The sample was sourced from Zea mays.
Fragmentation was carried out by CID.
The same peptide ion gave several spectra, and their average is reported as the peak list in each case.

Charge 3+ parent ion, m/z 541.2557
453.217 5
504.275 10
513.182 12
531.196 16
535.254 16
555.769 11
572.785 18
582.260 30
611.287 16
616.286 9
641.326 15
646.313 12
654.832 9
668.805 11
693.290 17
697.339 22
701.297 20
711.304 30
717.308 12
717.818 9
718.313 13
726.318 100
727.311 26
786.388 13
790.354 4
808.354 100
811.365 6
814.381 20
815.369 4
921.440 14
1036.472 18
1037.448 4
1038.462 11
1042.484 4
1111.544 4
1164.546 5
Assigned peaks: y3 +FMR (453.217); y4 +E (582.260); y5 +E (711.304); y6 +P (808.354); y7 +L (921.440); y8 +D (1036.472); y9 +K (1164.546); y10^2 +G (611.287); y11^2 +D (668.805); y12^2 +D (726.318); b7 (701.297); b8 +L (814.381); y5-H2O (693.290); y6-H2O (790.354); y12-H2O^2 (717.308); y12-NH3^2 (717.818); a8 (786.388); precursor-H2O^3 (535.254); precursor^2 (811.365); y12-NH3^2 isotope (718.313)
Rank 1: GIDDGKDLPEEFMR
Reliability: near certain
Mods: none; Theoretical neutral mass: 1620.7454 Da; Intensity explained: 71%; Cleavages seen: 10 of 13